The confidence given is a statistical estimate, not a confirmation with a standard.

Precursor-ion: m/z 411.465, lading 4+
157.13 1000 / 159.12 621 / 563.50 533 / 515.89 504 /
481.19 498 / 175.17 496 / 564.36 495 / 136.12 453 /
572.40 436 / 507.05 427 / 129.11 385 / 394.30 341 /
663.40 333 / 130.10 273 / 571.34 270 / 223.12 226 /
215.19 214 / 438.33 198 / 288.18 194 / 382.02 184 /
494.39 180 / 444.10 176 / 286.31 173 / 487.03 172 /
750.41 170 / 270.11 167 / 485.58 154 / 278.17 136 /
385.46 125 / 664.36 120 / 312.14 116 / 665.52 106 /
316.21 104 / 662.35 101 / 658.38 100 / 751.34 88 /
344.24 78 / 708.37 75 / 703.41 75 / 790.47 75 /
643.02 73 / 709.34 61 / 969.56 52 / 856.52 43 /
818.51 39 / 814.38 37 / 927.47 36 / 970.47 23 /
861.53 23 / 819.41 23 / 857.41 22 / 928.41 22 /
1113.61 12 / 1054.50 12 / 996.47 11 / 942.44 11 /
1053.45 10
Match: ALEWLGADRNEGRR
Est. probability: 0.98
PTMs: none
Elemental formula: C69H111N25O22
Theoretical neutral mass: 1641.8336 Da
Intensity explained: 48%
Bond coverage: 6 of 13
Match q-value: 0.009
From protein: Serine/threonine-protein kinase mTOR (MTOR, P42345)
Observed mass: 1641.831 Da
Residues the ladder does not order: A1-E3, G6-D8, N10-R13
Peak annotations:
m/z 175.17: y1
m/z 316.21: y5++
m/z 394.30: y6++
m/z 515.89: y9++
m/z 344.24: y9+++
m/z 572.40: y10++
m/z 382.02: y10+++
m/z 444.10: y11+++
m/z 856.52: b8
m/z 507.05: b9++
m/z 286.31: a3
m/z 157.13: a2 or y1-H2O
m/z 487.03: y12+++ or y8++
m/z 563.50: b10++ or y10-H2O++
m/z 159.12: W immonium
m/z 857.41: b8 isotope

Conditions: The sample derives from Homo sapiens. Conditions of this sample: strain: HEK; material: cell lysate; extract: GFP-Trap immunoprecipitation, on-bead trypsin/LysC digest; time: 2 days after transfection. The proteins underwent trypsin digestion. Fragmentation was carried out by HCD, with Orbitrap Fusion as the instrument. Fragment m/z values are accurate only to about 0.5.